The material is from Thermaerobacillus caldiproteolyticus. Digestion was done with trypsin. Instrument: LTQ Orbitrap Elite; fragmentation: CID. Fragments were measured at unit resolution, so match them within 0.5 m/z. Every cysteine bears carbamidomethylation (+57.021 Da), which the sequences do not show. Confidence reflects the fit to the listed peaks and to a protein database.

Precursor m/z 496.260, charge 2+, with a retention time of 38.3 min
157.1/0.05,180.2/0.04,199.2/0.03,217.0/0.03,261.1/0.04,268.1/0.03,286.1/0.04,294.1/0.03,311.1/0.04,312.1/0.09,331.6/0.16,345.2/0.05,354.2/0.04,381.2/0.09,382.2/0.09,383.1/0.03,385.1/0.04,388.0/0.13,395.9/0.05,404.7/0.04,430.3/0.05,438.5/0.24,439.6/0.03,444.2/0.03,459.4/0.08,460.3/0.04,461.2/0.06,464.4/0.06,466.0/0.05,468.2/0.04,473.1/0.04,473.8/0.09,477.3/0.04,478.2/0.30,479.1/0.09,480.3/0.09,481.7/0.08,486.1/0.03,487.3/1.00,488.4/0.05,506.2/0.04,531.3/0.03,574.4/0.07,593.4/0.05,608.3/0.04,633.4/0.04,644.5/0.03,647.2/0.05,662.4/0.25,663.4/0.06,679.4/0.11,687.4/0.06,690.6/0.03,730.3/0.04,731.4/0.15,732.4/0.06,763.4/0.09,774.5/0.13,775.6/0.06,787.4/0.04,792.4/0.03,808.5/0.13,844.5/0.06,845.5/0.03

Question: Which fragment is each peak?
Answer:
m/z 345.2: y3
m/z 531.3: y5
m/z 644.5: y6
m/z 731.4: y7
m/z 261.1: b2
m/z 461.2: b4
m/z 647.2: b6
m/z 487.3: prec-H2O 2+
m/z 732.4: y7 isotope

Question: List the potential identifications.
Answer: IM[Oxidation]SLADPTK - 99%

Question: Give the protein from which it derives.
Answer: Tryptophan--tRNA ligase (trpS, A0A7V9Z6J0), residues 183 to 191.